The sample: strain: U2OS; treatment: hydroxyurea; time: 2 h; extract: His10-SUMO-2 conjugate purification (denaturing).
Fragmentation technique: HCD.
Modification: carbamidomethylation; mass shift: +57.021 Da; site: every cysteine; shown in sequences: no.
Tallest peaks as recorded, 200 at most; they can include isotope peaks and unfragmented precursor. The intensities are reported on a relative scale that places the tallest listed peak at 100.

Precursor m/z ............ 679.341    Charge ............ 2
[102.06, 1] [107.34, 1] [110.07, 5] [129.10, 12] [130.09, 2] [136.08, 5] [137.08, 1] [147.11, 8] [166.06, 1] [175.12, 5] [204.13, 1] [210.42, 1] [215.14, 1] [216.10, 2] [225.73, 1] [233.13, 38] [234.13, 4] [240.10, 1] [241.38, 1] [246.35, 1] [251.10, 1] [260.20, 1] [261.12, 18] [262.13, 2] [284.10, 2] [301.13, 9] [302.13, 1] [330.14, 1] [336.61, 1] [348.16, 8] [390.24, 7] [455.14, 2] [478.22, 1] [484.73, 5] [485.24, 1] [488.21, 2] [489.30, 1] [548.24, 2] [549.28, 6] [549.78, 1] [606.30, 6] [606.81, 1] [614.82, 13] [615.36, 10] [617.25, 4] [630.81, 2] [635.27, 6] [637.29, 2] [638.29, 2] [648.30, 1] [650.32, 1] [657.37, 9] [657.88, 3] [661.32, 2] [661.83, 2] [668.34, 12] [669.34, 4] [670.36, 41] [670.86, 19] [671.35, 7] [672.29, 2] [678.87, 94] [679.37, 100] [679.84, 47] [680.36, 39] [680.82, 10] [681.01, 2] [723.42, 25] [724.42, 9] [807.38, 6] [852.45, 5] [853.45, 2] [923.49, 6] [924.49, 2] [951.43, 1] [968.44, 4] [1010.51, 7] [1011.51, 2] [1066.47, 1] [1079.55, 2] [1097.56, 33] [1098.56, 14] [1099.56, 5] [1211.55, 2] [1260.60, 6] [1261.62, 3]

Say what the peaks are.
147.11,y1 +K
390.24,y4 +SGV
489.30,y5 +V
723.42,y7 +PH
852.45,y8 +E
923.49,y9 +A
1010.51,y10 +S
1097.56,y11 +S
549.28,y11++
1260.60,y12 +Y
630.81,y12++
261.12,b2 +PY
348.16,b3 +S
635.27,b6 +SAE
968.44,b9 +PHV
484.73,b9++
1211.55,b12 +SGV
606.30,b12++
129.10,y1-H2O
130.09,y1-NH3
1079.55,y11-H2O
330.14,b3-H2O
488.21,b5-H2O
617.25,b6-H2O
233.13,a2
251.10,int YS
102.06,imm. E
110.07,imm. H
136.08,imm. Y
137.08,imm. Y M+1
234.13,a2 M+1
262.13,b2 M+1
485.24,b9++ M+1
724.42,y7 M+1
853.45,y8 M+1
924.49,y9 M+1
1011.51,y10 M+1
1098.56,y11 M+1

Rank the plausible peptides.
PYSSAEPHVSGVK (0.99)

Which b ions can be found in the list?
b2, b3, b6, b9 and b12.

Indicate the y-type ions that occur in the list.
y1, y4, y5, y7, y8, y9, y10, y11 and y12.

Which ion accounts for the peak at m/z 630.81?
Peak m/z 630.81 -> y12++: the last 12 residues (YSSAEPHVSGVK), charge 2+.